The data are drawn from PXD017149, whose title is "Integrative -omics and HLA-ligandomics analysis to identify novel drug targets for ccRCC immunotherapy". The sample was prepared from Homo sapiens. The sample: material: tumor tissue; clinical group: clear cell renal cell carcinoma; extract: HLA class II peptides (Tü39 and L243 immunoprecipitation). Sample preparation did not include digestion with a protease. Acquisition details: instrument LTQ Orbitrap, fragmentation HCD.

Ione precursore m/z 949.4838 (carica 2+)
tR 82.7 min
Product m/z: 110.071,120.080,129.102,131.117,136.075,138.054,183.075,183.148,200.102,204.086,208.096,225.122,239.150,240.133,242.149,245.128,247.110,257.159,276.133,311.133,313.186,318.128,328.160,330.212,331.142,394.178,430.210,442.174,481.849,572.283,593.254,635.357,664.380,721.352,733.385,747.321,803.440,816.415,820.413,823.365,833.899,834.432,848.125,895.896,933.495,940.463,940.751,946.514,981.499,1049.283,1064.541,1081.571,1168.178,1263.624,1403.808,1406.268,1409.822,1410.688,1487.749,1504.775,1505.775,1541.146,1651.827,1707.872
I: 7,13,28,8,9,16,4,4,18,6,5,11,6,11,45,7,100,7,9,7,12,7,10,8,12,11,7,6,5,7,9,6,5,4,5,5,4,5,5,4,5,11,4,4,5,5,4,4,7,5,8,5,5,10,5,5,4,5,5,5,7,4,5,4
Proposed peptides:
#1 IQAQMVTTDFQKIFPM | 0.90
Mods: none
Elemental formula: C86H136N20O24S2
Matched intensity: 45%
Protein's organism: Homo sapiens
Stretches of unproven order: I1-Q2, Q4-M5, V6-Q11, K12-I13, P15-M16
Assignments:
F immonium 120.080
b2-NH3 225.122
b2 242.149
y2 247.110
b3 313.186
internal-TTD 318.128
internal-QAQ 328.160
internal-AQM 331.142
y3 394.178
internal-AQMV 430.210
b5 572.283
y5 635.357
prec-H2O 2+ 940.463
b13-NH3 1487.749
b13 1504.775
b13 M+1 1505.775